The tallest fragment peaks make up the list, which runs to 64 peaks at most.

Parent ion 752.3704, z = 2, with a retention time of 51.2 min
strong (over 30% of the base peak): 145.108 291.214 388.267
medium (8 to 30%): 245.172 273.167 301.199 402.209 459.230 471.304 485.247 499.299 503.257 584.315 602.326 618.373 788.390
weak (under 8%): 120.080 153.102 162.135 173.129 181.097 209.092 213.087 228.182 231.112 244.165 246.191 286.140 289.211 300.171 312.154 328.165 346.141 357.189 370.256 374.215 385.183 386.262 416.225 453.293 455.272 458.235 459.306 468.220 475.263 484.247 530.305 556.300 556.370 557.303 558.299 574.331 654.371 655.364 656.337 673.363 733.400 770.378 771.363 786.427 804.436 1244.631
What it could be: {"[iTRAQ4plex]-QETVADFT[Phospho]PK[iTRAQ4plex]": "confident"}
Elemental formula: C58[13C]6H103N14[15N]2O23P
Calculated mass: 1502.7262 Da
Precursor mass error: +0.1 ppm
Matched intensity: 78%
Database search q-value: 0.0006
Protein: Pre-mRNA-processing factor 40 homolog A (PRPF40A, O75400)
Residues: 366-375
Observed mass: 1502.726 Da
Peak identities: 120.08 (Imm-F), 145.11 (whole tag), 245.17 (a(1)), 273.17 (b(1)), 286.14 (VAD internal), 291.21 (y(1)), 370.26 (y(2)-H2O), 374.22 (a(2)), 385.18 (b(2)-NH3), 388.27 (y(2)), 402.21 (b(2)), 471.30 (y(3)-H3PO4), 475.26 (a(3)), 485.25 (b(3)-H2O), 503.26 (b(3)), 574.33 (a(4)), 584.32 (b(4)-H2O), 602.33 (b(4)), 618.37 (y(4)-H3PO4), 656.34 (b(5)-NH3), 673.36 (b(5)), 733.40 (y(5)-H3PO4), 770.38 (b(6)-H2O), 771.36 (b(6)-NH3), 788.39 (b(6)), 804.44 (y(6)-H3PO4)

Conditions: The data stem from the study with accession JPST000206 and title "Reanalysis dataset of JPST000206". Organism of origin: Homo sapiens. Sample conditions: strain: HCT116; material: cells; extract: IMAC phosphopeptide enrichment; itraq mix: metastatic clone (116, 117) and non-metastatic parent clone (114, 115). Digestion protease: trypsin. Instrument for these spectra: LTQ Orbitrap Velos.